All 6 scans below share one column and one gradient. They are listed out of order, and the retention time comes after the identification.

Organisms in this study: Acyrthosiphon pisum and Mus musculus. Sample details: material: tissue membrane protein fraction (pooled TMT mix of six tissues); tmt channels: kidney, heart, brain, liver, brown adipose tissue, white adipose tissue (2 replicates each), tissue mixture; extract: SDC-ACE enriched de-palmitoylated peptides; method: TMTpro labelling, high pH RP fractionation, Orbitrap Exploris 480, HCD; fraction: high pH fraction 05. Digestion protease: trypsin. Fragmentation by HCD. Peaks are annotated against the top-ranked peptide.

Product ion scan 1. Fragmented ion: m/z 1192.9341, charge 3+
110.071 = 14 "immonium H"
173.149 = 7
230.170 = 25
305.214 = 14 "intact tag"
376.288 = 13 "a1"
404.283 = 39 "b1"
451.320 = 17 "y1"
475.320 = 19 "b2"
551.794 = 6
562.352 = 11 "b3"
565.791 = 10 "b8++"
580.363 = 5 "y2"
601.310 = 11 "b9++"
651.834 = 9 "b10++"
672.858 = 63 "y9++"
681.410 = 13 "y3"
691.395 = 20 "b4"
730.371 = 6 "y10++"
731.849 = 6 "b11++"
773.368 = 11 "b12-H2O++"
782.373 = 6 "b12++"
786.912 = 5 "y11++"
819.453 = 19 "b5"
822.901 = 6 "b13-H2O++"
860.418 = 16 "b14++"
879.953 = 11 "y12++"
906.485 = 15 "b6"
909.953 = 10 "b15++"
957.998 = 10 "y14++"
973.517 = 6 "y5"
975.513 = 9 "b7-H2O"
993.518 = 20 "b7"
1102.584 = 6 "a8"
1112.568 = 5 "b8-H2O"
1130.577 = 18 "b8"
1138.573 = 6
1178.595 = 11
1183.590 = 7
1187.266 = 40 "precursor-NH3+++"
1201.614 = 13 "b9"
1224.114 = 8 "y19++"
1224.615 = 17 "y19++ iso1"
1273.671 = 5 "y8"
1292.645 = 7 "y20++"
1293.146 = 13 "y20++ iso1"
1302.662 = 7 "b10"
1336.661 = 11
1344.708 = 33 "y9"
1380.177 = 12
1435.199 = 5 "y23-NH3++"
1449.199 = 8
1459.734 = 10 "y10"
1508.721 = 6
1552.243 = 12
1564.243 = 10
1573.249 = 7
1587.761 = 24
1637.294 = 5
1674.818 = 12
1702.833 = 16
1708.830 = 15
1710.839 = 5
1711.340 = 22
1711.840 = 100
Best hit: (tmtpro)-VASEQSSHATC(cam)TVGVWIDAGSRYETEK(tmtpro), 0.99
Recorded at 70.2 min

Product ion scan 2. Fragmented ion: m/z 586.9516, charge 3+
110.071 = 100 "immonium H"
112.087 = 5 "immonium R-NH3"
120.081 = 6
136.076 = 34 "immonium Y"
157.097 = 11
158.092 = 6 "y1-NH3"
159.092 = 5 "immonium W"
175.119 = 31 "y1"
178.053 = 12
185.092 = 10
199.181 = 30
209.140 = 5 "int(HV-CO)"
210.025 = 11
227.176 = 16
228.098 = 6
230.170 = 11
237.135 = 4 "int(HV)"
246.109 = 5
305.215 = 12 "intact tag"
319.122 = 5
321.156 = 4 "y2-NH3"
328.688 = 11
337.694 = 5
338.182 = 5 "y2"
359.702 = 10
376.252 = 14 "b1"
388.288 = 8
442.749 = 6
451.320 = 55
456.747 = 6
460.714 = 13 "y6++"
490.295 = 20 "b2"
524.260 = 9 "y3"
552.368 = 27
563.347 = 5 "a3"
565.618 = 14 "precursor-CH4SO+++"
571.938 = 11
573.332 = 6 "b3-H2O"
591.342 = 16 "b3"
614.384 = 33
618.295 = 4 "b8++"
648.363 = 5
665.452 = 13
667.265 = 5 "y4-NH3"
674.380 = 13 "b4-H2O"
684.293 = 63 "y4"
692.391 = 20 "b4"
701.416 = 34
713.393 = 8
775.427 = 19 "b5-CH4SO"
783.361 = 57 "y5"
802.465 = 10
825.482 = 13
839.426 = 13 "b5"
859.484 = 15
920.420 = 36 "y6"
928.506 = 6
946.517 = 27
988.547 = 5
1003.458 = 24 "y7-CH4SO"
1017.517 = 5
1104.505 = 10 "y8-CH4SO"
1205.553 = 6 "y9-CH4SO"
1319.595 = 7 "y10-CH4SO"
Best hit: (tmtpro)-ANTTM(ox)HVC(cam)WYR, 0.99
Recorded at 50.2 min

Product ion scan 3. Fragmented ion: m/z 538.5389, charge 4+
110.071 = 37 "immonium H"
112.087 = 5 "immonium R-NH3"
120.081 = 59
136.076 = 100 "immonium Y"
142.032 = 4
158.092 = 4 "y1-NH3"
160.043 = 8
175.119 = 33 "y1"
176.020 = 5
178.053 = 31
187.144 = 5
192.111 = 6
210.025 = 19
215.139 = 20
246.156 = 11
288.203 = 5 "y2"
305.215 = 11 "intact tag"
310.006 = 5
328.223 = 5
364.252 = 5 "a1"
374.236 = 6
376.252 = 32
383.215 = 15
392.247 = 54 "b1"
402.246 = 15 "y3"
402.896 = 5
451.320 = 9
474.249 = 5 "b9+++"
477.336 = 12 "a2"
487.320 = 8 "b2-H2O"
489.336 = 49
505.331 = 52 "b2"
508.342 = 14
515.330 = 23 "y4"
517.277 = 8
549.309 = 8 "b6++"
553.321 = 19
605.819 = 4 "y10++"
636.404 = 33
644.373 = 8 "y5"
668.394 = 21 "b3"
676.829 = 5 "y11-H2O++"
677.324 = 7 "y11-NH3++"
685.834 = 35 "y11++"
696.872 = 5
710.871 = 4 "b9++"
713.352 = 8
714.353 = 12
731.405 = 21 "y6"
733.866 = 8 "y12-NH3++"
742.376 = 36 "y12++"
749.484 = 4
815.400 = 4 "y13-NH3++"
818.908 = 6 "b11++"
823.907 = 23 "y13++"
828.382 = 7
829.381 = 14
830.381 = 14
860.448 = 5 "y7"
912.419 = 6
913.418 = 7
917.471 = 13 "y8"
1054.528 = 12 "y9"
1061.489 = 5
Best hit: (tmtpro)-SIYLC(cam)RHGESELNLR, 0.99
Likely interfering peptide: (tmtpro)-AIFM(ox)DC(cam)GIHAR, charge 3, m/z 537.61; its peaks: y2 246.156, y3 383.215, b2 489.336, y5 553.321, b3 636.404, y6 713.352, y7 828.382
Recorded at 57.9 min

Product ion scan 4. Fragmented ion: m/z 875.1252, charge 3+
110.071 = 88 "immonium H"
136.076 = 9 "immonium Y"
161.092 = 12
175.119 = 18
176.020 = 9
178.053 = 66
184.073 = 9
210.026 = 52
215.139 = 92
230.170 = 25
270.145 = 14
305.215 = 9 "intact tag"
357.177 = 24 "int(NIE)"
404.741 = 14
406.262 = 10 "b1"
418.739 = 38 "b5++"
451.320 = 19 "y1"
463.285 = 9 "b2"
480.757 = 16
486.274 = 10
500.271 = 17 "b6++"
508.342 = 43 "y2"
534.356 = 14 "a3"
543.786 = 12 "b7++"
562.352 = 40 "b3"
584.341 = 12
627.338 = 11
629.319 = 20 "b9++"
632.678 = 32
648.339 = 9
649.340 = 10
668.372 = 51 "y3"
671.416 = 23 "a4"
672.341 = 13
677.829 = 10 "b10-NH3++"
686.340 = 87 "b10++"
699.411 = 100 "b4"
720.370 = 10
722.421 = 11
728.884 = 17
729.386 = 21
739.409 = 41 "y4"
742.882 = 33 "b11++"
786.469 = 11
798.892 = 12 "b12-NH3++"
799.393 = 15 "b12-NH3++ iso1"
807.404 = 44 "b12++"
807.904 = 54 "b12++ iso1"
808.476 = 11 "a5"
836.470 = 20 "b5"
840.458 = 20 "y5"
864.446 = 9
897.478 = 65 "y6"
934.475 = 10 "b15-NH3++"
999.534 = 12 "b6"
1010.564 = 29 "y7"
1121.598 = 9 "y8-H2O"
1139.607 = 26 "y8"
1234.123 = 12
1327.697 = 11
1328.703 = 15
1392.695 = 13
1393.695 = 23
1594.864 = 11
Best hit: (tmtpro)-TGVHHYSGNNIELGTAC(cam)GK(tmtpro), 0.99
Recorded at 50.4 min

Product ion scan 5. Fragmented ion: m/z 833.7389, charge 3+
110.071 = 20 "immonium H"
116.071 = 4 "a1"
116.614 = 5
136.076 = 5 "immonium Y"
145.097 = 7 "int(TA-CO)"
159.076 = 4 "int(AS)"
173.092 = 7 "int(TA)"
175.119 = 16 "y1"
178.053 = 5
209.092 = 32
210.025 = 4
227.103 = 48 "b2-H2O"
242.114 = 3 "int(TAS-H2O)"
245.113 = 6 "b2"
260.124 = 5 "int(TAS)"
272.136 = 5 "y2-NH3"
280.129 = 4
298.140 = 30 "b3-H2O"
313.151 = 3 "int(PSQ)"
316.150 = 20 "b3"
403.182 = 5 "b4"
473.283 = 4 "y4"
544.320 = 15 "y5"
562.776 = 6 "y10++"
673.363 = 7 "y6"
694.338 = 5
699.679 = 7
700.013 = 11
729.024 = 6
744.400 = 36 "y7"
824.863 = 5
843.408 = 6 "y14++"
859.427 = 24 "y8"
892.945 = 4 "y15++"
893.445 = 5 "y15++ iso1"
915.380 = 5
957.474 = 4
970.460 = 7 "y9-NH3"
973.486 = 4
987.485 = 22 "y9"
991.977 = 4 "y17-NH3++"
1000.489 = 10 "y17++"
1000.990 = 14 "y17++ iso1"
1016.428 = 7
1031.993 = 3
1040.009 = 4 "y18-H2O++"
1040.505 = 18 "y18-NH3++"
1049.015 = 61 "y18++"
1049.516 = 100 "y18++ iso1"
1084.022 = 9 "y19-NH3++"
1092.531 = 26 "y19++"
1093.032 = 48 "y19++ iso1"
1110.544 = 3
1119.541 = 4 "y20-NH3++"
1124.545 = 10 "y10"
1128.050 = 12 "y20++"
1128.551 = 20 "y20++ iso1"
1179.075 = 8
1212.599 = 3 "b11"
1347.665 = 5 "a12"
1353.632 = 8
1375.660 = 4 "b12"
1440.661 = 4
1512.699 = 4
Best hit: (ac)-TTASPSQVRQNYHQDAEAAINR, 0.99
Recorded at 45.8 min

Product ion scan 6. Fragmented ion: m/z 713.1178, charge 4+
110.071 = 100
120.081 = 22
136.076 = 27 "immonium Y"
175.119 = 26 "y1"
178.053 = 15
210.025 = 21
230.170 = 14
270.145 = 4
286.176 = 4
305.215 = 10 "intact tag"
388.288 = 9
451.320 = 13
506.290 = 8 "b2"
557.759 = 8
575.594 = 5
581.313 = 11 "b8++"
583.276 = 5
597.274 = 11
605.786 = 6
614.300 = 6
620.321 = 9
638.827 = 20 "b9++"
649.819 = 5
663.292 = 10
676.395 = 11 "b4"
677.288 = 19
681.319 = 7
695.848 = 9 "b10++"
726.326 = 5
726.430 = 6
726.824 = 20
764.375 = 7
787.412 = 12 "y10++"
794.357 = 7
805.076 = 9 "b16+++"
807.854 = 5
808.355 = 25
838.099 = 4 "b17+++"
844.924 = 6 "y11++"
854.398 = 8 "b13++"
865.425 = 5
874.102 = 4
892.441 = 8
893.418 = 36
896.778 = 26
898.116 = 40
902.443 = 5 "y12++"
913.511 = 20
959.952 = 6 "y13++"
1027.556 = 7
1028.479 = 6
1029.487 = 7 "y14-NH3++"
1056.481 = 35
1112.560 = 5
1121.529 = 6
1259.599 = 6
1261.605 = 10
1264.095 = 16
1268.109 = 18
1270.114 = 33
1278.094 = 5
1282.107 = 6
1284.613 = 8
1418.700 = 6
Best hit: (tmtpro)-NSLGVRDDDNMGEC(cam)LK(tmtpro)VYR, 0.99
Recorded at 62.7 min